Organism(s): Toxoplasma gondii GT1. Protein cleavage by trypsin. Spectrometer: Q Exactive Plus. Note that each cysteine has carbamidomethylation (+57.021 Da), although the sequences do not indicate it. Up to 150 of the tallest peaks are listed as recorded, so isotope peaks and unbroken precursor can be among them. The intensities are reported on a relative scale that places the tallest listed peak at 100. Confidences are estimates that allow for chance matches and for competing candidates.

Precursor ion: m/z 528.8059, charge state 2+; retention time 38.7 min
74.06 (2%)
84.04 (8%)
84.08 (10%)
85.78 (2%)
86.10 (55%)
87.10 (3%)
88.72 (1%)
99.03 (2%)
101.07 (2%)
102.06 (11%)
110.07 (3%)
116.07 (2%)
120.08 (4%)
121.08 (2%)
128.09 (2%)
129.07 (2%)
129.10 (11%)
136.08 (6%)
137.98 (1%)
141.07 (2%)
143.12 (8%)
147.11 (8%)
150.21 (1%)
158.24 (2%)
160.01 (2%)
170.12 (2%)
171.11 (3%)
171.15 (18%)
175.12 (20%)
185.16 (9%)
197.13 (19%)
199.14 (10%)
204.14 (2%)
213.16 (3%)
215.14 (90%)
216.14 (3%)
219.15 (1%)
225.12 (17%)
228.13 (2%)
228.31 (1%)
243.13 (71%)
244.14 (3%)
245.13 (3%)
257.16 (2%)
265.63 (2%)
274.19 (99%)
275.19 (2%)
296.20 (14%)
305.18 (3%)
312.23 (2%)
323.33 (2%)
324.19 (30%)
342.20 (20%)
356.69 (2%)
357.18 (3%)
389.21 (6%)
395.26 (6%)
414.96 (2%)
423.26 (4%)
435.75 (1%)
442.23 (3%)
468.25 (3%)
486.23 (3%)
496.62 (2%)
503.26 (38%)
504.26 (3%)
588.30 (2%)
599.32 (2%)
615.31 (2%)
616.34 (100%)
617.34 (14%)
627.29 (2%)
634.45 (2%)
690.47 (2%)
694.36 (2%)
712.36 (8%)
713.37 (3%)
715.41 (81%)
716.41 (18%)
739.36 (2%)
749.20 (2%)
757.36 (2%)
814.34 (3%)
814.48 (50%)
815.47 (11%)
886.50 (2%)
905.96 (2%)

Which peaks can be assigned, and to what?
  175.12 y1
  274.19 y2
  389.21 y3
  503.26 y4
  616.34 y5
  715.41 y6
  814.48 y7
  243.13 b2
  342.20 b3
  257.16 y2-NH3
  486.23 y4-NH3
  599.32 y5-NH3
  225.12 b2-H2O
  324.19 b3-H2O
  423.26 b4-H2O
  102.06 a1
  215.14 a2
  171.15 VV-CO internal
  185.16 LV-CO internal
  199.14 VV internal
  213.16 LV internal
  228.13 LN internal
  312.23 LVV internal
  442.23 VLND internal
  84.04 imm. E-H2O
  86.10 imm. L/I
  87.10 imm. L/I iso1
  216.14 a2 iso1
  244.14 b2 iso1
  275.19 y2 iso1
  504.26 y4 iso1
  617.34 y5 iso1
  716.41 y6 iso1
  815.47 y7 iso1

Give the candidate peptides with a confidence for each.
ELVVLNDVR
Confidence: confident, 99%
Other contenders: none found